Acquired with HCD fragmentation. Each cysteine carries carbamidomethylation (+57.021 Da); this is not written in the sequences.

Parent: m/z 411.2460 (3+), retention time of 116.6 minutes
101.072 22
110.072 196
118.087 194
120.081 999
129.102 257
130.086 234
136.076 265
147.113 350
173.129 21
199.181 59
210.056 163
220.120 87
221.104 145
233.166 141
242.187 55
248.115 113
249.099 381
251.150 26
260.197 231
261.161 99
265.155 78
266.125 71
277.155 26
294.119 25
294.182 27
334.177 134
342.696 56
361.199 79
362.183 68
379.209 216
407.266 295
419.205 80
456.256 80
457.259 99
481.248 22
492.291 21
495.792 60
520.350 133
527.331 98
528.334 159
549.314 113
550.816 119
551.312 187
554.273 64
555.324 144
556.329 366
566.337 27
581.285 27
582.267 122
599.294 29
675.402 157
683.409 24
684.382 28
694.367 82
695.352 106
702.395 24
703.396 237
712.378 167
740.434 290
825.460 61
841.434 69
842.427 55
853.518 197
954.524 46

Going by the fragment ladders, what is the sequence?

Converting the precursor at m/z 411.2460 (3+) to neutral mass gives 1230.716 Da.

The y ions, taken from the C-terminus, build up from water plus a proton (19.018):
y1 147.113: +128.095 = K
y2 260.197: +113.084 = L/I
y3 407.266: +147.069 = F
y4 520.350: +113.084 = L/I
y5 683.409: +163.059 = Y
y6 740.434: +57.025 = G
y7 853.518: +113.084 = L/I
MH+ - last y ion: 378.21 = a gap of unknown composition

b series, N-terminal residue first, counted from a proton (1.007):
b? 379.209: +378.202 = a gap of unknown composition
b? 492.291: +113.082 = L/I
b? 549.314: +57.023 = G
b? 712.378: +163.064 = Y
b? 825.460: +113.082 = L/I
MH+ minus water minus the last b ion: 388.25 = a gap of unknown composition

So far the sequence reads <378.202>LGYLFLK, with masses in place of the unread parts. Each L may be isoleucine.

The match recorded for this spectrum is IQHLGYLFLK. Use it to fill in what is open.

378.202 Da is IQH, whose residues add up to 378.202.
The whole peptide comes to 1230.712 Da, against 1230.716 measured.

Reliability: very high
Ion assignments:
120.081: imm. F
147.113: y1
407.266: y3
740.434: y6
136.076: imm. Y
129.102: y1-H2O
130.086: y1-NH3
260.197: y2
379.209: b3
853.518: y7
110.072: imm. H
551.312: y9-NH3(2+)
712.378: b6
233.166: LF-CO internal
334.177: LGY internal
520.350: y4
549.314: b5
695.352: b6-NH3
261.161: LF internal
694.367: b6-H2O
361.199: b3-H2O
266.125: QH internal
362.183: b3-NH3
825.460: b7
495.792: y8(2+)
242.187: y2-H2O
954.524: b8-H2O
684.382: a6
251.150: HL internal
277.155: YL internal
683.409: y5
481.248: GYLF internal
101.072: imm. Q
492.291: b4